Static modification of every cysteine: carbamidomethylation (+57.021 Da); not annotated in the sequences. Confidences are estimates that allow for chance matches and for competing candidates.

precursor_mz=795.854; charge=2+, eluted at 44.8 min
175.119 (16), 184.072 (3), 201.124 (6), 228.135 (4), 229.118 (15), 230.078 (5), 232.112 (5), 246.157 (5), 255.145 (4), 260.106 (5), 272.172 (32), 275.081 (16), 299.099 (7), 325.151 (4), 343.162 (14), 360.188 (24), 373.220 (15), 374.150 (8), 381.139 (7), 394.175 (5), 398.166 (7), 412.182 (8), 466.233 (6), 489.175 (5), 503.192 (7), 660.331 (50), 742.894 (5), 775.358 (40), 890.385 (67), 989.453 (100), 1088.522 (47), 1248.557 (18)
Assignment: LDNCVVDDGTETPR (0.99)
Share of listed intensity explained: 86% | Bonds covered: 10 of 13 | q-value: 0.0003 | Stretches of unproven order: L1-D2, G9-E11
Fragment annotation: y1+ = 175.119, a2+ = 201.124, b2+ = 229.118, int(DN) = 230.078, int(CV-CO) = 232.112, y2-NH3+ = 255.145, int(CV) = 260.106, y2+ = 272.172, int(NC) = 275.081, b3-H2O+ = 325.151, b3+ = 343.162, y3+ = 373.220, int(NCV) = 374.150, int(DNCV) = 489.175, b4+ = 503.192, y6+ = 660.331, y7+ = 775.358, y8+ = 890.385, y9+ = 989.453, y10+ = 1088.522, y11+ = 1248.557

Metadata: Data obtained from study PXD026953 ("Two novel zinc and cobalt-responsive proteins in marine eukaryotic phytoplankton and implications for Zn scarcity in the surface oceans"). Digestion: trypsin. Data were collected on Q Exactive.